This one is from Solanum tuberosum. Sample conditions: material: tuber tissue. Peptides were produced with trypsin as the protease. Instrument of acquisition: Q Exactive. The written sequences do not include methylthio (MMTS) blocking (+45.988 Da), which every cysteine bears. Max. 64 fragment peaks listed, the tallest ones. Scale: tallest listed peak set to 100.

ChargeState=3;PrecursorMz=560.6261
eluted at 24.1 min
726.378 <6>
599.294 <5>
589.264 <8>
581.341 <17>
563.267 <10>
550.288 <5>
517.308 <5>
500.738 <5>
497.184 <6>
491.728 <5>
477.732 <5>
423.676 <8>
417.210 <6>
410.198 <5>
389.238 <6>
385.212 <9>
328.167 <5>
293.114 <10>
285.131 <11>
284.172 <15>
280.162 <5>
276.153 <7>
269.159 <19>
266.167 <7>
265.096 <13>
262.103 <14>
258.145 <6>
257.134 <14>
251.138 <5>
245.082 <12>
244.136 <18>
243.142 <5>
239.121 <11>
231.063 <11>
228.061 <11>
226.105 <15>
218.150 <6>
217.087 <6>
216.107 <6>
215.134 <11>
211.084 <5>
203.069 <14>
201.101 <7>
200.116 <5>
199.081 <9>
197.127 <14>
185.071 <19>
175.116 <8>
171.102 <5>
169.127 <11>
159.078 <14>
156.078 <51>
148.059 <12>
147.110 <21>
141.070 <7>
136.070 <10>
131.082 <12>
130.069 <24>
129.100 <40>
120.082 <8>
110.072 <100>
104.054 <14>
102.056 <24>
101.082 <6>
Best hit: HFKGEHTYVPVTHK
Certainty: 99%
Competing matches: none in contention
Molecular formula: C78H114N22O20 | Theoretical neutral mass: 1678.8580 Da | Precursor mass error: -0.9 ppm | Intensity explained: 28% | Bonds covered: 7 of 13 | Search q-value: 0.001 | Neutral mass: 1678.856 Da | Stretches of unproven order: H1-F2, K3-E5, H6-Y8, P10-V11
Explained peaks: Imm-E (102.056), Imm-H (110.072), Imm-F (120.082), y1+ (147.110), y2+ (284.172), b2+ (285.131), y3+ (385.212), b7-H2O++ (410.198), b8-H2O++ (491.728), b8++ (500.738), y5+ (581.341), b5+ (599.294)